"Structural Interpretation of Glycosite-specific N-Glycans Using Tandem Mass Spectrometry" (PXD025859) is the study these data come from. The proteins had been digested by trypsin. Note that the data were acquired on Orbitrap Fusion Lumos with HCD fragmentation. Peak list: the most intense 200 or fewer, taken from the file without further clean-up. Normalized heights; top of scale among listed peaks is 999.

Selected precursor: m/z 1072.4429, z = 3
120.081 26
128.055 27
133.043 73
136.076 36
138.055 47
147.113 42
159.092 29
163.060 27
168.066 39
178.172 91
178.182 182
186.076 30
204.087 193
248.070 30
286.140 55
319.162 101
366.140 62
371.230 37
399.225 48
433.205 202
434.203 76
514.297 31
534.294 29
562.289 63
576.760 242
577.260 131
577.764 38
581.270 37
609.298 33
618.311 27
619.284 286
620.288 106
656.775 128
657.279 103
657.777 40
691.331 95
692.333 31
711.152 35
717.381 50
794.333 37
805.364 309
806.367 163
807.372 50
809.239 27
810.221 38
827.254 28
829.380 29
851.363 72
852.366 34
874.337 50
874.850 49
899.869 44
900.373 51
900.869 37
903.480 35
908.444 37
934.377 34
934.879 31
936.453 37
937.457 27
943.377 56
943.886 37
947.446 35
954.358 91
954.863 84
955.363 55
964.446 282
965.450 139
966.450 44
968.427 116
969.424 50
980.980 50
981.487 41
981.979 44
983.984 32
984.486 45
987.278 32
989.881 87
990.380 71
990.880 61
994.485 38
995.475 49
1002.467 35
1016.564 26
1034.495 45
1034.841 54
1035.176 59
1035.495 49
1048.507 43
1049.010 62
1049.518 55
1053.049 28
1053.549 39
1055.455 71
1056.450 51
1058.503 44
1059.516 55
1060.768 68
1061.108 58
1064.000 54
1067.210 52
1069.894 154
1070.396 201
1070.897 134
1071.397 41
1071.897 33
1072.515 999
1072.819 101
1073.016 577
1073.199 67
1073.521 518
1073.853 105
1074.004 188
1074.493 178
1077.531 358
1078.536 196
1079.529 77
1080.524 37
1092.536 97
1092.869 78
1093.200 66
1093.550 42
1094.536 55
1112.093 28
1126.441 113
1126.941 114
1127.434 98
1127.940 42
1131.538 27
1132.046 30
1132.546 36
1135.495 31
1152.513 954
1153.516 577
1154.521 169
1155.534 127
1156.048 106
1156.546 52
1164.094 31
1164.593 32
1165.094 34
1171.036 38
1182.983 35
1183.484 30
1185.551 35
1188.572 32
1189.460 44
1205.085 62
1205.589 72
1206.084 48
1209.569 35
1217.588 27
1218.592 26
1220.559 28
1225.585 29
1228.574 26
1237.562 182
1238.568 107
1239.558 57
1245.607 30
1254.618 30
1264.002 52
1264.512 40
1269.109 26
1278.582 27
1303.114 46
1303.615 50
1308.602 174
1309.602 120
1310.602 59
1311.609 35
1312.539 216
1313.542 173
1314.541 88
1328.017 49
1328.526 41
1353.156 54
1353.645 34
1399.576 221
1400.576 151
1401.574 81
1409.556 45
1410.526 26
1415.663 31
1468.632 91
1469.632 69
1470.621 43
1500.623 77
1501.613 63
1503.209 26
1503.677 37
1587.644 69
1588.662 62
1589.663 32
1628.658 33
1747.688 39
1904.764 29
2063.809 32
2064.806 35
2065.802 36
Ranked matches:
1. LDGLYEC[+57.0215]ILC[+57.0215]AC[+57.0215]C[+57.0215]STSC[+57.0215]PSYWWNGDK, 0.99
Calculated monoisotopic mass: 3214.2963 Da; Mass error: +3.3 ppm; Share of listed intensity explained: 55%; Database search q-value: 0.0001; Observed mass: 3214.307 Da; Residues whose order the peaks leave open: L1-G3, G24-D25
Interpreted peaks:
Imm-C(cam)	133.04
Imm-Y	136.08
y(1)	147.11
Imm-W	159.09
int(C[+57.0215]S)	248.07
b(3)	286.14
y(3)	319.16
a(4)	371.23
b(4)	399.23
y(4)	433.21
a(5)	534.29
b(5)	562.29
y(9)²⁺	576.76
y(9)²⁺ isotope	577.26
y(9)²⁺ 2nd isotope	577.76
y(5)	619.28
y(5) isotope	620.29
y(10)²⁺	656.78
y(10)²⁺ isotope	657.28
y(10)²⁺ 2nd isotope	657.78
b(6)	691.33
b(6) isotope	692.33
y(13)²⁺	794.33
y(6)	805.36
y(6) isotope	806.37
y(6) 2nd isotope	807.37
b(7)	851.36
b(7) isotope	852.37
a(8)	936.45
a(8) isotope	937.46
y(15)²⁺	954.36
y(15)²⁺ isotope	954.86
y(15)²⁺ 2nd isotope	955.36
b(8)	964.45
b(8) isotope	965.45
b(8) 2nd isotope	966.45
y(7)	968.43
y(7) isotope	969.42
y(16)²⁺	989.88
y(16)²⁺ isotope	990.38
y(16)²⁺ 2nd isotope	990.88
y(8)	1055.46
y(8) isotope	1056.45
b(9)-H2O	1059.52
y(17)²⁺	1069.89
y(17)²⁺ isotope	1070.40
y(17)²⁺ 2nd isotope	1070.90
y(17)²⁺ 3rd isotope	1071.40
b(9)	1077.53
b(9) isotope	1078.54
y(18)²⁺	1126.44
y(18)²⁺ isotope	1126.94
y(18)²⁺ 2nd isotope	1127.43
y(18)²⁺ 3rd isotope	1127.94
y(9)-NH3	1135.50
y(9)	1152.51
y(9) isotope	1153.52
y(9) 2nd isotope	1154.52
y(9) 3rd isotope	1155.53
y(19)²⁺	1182.98
y(19)²⁺ isotope	1183.48
a(10)	1209.57
b(10)	1237.56
b(10) isotope	1238.57
b(11)	1308.60
b(11) isotope	1309.60
b(11) 2nd isotope	1310.60
b(11) 3rd isotope	1311.61
y(10)	1312.54
y(10) isotope	1313.54
y(10) 2nd isotope	1314.54
y(11)	1399.58
y(11) isotope	1400.58
y(11) 2nd isotope	1401.57
b(12)	1468.63
b(12) isotope	1469.63
y(12)	1500.62
y(13)	1587.64
b(13)	1628.66
y(14)	1747.69
b(17)	2063.81
b(17) isotope	2064.81
b(17) 2nd isotope	2065.80